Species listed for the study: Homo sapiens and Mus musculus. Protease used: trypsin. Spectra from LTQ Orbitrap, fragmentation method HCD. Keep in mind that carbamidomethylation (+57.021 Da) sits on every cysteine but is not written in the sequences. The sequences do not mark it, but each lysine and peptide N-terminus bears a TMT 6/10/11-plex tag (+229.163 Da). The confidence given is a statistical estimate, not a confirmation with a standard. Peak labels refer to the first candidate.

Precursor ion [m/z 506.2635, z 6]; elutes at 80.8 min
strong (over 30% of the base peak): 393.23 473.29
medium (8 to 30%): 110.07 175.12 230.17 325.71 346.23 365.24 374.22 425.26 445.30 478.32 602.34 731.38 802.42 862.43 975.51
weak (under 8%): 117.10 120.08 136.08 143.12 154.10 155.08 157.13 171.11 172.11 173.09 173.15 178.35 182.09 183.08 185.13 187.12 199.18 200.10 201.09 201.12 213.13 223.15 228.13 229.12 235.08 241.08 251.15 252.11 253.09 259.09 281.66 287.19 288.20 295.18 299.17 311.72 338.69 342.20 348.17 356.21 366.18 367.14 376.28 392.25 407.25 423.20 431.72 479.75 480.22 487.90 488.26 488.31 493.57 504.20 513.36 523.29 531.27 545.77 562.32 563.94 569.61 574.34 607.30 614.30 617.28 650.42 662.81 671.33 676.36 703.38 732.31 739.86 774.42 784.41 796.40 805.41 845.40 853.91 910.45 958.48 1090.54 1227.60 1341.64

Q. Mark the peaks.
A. 175.12 y(1) | 288.20 y(2) | 425.26 y(3) | 213.13 y(3)²⁺ | 562.32 y(4) | 281.66 y(4)²⁺ | 676.36 y(5) | 338.69 y(5)²⁺ | 805.41 y(6) | 862.43 y(7) | 431.72 y(7)²⁺ | 975.51 y(8) | 488.26 y(8)²⁺ | 1090.54 y(9) | 545.77 y(9)²⁺ | 1227.60 y(10) | 614.30 y(10)²⁺ | 1341.64 y(11) | 671.33 y(11)²⁺ | 739.86 y(12)²⁺ | 493.57 y(12)³⁺ | 796.40 y(13)²⁺ | 531.27 y(13)³⁺ | 853.91 y(14)²⁺ | 569.61 y(14)³⁺ | 910.45 y(15)²⁺ | 607.30 y(15)³⁺ | 287.19 b(1) | 374.22 b(2) | 473.29 b(3) | 602.34 b(4) | 731.38 b(5) | 802.42 b(6) | 845.40 y(7)-NH3 | 423.20 y(7)-NH3²⁺ | 958.48 y(8)-NH3 | 479.75 y(8)-NH3²⁺ | 662.81 y(11)-NH3²⁺ | 356.21 b(2)-H2O | 784.41 b(6)-H2O | 346.23 a(2) | 445.30 a(3) | 574.34 a(4) | 703.38 a(5) | 774.42 a(6) | 143.12 int. AV-CO | 157.13 int. AL-CO | 171.11 int. AV | 172.11 int. QA-CO | 173.09 int. EA-CO | 183.08 int. EA-H2O | 185.13 int. AL | 200.10 int. QA | 201.09 int. EA | 201.12 int. VE-CO | 223.15 int. LH-CO | 228.13 int. VQ | 229.12 int. VE | 241.08 int. EE-H2O | 251.15 int. LH | 252.11 int. HN | 253.09 int. HD | 259.09 int. EE | 299.17 int. AVQ | 342.20 int. LID | 366.18 int. DLH | 367.14 int. NHD | 480.22 int. DLHN | 504.20 int. HNHD | 110.07 imm. H | 230.17 intact tag

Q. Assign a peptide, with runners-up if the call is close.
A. GSVEEAVQALIDLHNHDLGENHHLR (99%)

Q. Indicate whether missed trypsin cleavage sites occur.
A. None.

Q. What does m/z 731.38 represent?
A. The identity of the m/z 731.38 peak is b(5): the first 5 residues (GSVEE), charge 1+.